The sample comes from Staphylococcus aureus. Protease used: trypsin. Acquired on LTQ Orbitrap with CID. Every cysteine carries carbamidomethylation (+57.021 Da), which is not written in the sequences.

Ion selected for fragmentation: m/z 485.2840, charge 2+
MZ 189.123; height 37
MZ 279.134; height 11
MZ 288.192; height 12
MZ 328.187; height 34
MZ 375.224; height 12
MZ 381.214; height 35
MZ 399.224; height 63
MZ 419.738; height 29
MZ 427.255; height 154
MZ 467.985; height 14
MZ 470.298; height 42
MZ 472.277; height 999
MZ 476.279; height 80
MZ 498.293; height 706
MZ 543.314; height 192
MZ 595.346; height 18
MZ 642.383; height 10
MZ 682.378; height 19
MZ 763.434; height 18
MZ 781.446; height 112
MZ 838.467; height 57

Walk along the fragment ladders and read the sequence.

The precursor has m/z 485.2840 and charge 2+, which gives a neutral mass of 968.553 Da.

We read the y series from the C-terminus, starting from water plus a proton (19.018):
y2 189.123: +170.105 = a mass that would fit A + V, or G + L/I
y3 288.192: +99.069 = V
y4 375.224: +87.032 = S
y5 472.277: +97.053 = P
y6 543.314: +71.037 = A
y7 642.383: +99.069 = V
Spacing between the final y ion and MH+: 327.18 = an unresolved gap

b series, N-terminal end first, starting from the mass of a proton (1.007):
b(n) 328.187: +327.180 = an unresolved gap
b(n) 427.255: +99.068 = V
b(n) 498.293: +71.038 = A
b(n) 595.346: +97.053 = P
b(n) 682.378: +87.032 = S
b(n) 781.446: +99.068 = V
b(n) 838.467: +57.021 = G
From the last b ion to the whole peptide (MH+ - H2O): 113.08 = L/I

Putting the steps together: <gap 327.180>VAPSVGL. This is not a full sequence. Leu and Ile weigh the same, so both are written L.

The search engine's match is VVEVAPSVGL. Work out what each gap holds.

Gap 327.180 -> VVE (327.179)
Peptide mass: 968.554 Da (calculated).

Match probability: 99%
Identified fragments:
y2: 189.123
y3: 288.192
y4: 375.224
y5: 472.277
y6: 543.314
y7: 642.383
b3: 328.187
b4: 427.255
b5: 498.293
b6: 595.346
b7: 682.378
b8: 781.446
b9: 838.467
b8-H2O: 763.434
a5: 470.298
precursor-H2O 2+: 476.279
int VEVA: 399.224